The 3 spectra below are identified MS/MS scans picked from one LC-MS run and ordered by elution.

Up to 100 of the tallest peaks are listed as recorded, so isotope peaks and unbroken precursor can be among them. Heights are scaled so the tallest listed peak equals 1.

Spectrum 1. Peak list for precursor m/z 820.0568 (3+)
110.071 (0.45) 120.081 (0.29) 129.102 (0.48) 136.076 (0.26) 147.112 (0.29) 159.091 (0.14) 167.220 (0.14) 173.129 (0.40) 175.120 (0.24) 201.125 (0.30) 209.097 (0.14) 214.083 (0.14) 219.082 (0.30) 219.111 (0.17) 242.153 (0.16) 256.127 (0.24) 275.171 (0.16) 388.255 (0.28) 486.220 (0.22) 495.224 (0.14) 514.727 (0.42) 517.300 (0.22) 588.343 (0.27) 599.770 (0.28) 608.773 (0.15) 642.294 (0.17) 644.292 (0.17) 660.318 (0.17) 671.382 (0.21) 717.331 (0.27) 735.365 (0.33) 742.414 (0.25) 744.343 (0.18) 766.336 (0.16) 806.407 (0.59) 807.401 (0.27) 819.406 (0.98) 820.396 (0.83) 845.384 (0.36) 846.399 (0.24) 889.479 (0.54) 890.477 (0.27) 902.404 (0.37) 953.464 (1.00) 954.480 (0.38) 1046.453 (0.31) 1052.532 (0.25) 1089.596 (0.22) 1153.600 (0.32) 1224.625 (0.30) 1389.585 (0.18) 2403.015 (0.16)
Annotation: 147.112 -> y1 +K, 275.171 -> y2 +Q, 388.255 -> y3 +L, 517.300 -> y4 +E, 588.343 -> y5 +A, 735.365 -> y6 +M[Oxidation], 806.407 -> y7 +A, 953.464 -> y8 +F, 1052.532 -> y9 +V, 1153.600 -> y10 +T, 1224.625 -> y11 +A, 717.331 -> b7, 845.384 -> b8 +Q, 902.404 -> b9 +G, 1046.453 -> b11 +SG, 129.102 -> y1-H2O, 742.414 -> y7-CH4SO, 889.479 -> y8-CH4SO, 1089.596 -> y10-CH4SO, 642.294 -> b6-H2O, 1389.585 -> b15-NH3, 173.129 -> TV-CO internal, 201.125 -> TV internal, 219.082 -> AM[Oxidation] internal, 219.111 -> FA internal, 120.081 -> imm F, 890.477 -> y8-CH4SO 13C
Peptide call: TPVC[Carbamidomethyl]TTGQGSGSTATVFAM[Oxidation]AELQK 98%
Calculated monoisotopic mass: 2457.1516 Da; Error: -1.2 ppm; Backbone bonds with an ion: 15 of 23; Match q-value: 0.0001; Taxon: Homo sapiens

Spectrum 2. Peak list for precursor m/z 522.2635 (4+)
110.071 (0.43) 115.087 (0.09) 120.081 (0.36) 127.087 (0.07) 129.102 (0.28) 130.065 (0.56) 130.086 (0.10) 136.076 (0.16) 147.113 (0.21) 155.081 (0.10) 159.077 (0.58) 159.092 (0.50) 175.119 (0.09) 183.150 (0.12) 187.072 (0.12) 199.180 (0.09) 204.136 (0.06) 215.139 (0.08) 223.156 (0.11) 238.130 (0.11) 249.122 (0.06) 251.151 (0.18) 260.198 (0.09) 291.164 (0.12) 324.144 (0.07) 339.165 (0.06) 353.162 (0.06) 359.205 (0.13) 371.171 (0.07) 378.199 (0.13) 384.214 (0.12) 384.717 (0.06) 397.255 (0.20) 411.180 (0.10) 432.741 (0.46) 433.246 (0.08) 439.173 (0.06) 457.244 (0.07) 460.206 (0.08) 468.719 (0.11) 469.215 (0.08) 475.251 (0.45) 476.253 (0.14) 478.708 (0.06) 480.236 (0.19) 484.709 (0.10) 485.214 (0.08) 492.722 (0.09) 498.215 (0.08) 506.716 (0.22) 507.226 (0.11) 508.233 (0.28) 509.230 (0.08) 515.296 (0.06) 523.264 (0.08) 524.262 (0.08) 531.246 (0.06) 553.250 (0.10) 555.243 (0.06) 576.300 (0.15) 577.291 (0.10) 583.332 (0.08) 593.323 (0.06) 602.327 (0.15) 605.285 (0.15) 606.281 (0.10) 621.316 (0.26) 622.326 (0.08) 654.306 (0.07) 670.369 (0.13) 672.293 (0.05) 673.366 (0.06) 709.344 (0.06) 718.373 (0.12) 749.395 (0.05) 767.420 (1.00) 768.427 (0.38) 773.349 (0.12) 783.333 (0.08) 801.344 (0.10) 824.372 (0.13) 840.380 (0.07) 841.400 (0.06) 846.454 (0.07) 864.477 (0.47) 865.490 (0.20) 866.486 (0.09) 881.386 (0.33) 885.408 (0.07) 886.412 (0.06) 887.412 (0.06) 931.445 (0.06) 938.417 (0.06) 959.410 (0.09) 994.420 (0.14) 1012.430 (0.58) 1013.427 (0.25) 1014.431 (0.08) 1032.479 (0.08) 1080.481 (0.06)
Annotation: 147.113 -> y1 +K, 260.198 -> y2 +I, 397.255 -> y3 +H, 583.332 -> y4 +W, 670.369 -> y5 +S, 767.420 -> y6 +P, 384.214 -> y6^2+, 864.477 -> y7 +P, 432.741 -> y7^2+, 475.251 -> y16^4+, 553.250 -> b5, 654.306 -> b6 +T, 840.380 -> b7 +W, 1012.430 -> b9 +DG, 506.716 -> b9^2+, 555.243 -> b10^2+ +P, 129.102 -> y1-H2O, 130.086 -> y1-NH3, 846.454 -> y7-H2O, 994.420 -> b9-H2O, 353.162 -> PSW-H2O internal, 371.171 -> PSW internal, 411.180 -> SWH internal, 508.233 -> PSWH internal, 524.262 -> SWHI internal, 605.285 -> PPSWH internal, 621.316 -> PSWHI internal, 110.071 -> imm H, 159.092 -> imm W, 384.717 -> y6^2+ 13C, 433.246 -> y7^2+ 13C, 768.427 -> y6 13C, 1013.427 -> b9 13C, 1014.431 -> b9 13C2
Peptide call: MGNLHTWDGPLPPSWHIK 99%
Calculated monoisotopic mass: 2085.0255 Da; Error: -0.3 ppm; Backbone bonds with an ion: 13 of 17; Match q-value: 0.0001; Taxon: Homo sapiens

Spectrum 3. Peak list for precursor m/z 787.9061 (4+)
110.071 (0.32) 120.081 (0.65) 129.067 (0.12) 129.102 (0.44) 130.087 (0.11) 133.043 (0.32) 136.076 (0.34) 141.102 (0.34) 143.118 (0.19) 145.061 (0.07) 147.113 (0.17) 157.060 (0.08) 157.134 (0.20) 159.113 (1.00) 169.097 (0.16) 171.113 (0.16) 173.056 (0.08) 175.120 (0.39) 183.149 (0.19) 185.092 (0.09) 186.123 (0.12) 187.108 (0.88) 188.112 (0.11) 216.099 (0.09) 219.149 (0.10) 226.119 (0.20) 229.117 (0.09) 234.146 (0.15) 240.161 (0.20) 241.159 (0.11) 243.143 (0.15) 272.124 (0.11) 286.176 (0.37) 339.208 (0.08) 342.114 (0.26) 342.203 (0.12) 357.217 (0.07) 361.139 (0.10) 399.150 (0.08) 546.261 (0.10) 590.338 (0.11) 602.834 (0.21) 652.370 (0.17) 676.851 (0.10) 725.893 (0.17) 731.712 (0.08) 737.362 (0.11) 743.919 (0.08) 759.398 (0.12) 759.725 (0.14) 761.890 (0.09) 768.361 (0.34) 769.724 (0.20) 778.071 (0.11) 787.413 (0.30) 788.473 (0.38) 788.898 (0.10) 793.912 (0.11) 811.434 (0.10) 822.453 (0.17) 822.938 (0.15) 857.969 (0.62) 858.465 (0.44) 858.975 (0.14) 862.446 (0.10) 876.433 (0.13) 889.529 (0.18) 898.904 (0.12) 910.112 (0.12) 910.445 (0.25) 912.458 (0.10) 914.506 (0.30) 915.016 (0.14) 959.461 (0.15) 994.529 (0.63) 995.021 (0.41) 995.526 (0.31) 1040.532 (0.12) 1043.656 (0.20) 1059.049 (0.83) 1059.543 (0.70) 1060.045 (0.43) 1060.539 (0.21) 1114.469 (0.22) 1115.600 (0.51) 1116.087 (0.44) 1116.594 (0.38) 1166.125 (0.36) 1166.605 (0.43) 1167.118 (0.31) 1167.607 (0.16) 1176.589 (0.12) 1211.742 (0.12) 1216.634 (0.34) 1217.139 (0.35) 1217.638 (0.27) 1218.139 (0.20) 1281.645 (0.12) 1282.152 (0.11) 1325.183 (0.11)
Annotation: 175.120 -> y1 +R, 590.338 -> y4 +TWK, 889.529 -> y7 +LSV, 822.453 -> y14^2+, 857.969 -> y15^2+ +A, 914.506 -> y16^2+ +I, 994.529 -> y17^2+ +C[Carbamidomethyl], 1059.049 -> y18^2+ +E, 1115.600 -> y19^2+ +L, 1166.125 -> y20^2+ +T, 1216.634 -> y21^2+ +T, 811.434 -> y21^3+, 912.458 -> y24^3+ +SSE, 187.108 -> b2 +SV, 286.176 -> b3 +V, 357.217 -> b4 +A, 910.445 -> b18^2+, 169.097 -> b2-H2O, 339.208 -> b4-H2O, 159.113 -> a2, 129.067 -> AG internal, 143.118 -> VA-CO internal, 145.061 -> GS internal, 171.113 -> VA internal, 216.099 -> AGS internal, 229.117 -> VE internal, 361.139 -> GSSE internal, 133.043 -> imm C(cam), 188.112 -> b2 13C, 858.465 -> y15^2+ 13C, 915.016 -> y16^2+ 13C, 1059.543 -> y18^2+ 13C, 1060.045 -> y18^2+ 13C2, 1060.539 -> y18^2+ 13C3, 1217.139 -> y21^2+ 13C, 1217.638 -> y21^2+ 13C2, 1218.139 -> y21^2+ 13C3
Peptide call: SVVAGSSETTLEC[Carbamidomethyl]IASARPVEDLSVTWKR 99%
Calculated monoisotopic mass: 3147.5870 Da; Error: +2.6 ppm; Backbone bonds with an ion: 16 of 28; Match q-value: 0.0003; Taxon: Homo sapiens

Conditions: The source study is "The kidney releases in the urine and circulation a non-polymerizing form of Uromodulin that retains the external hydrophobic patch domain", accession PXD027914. This sample is of Homo sapiens origin. Conditions of this sample: material: urine; method: Orbitrap Exploris 480, FAIMS 3 compensation voltages, 180 min gradient. The peptides result from digestion with trypsin. Fragmentation was done with HCD.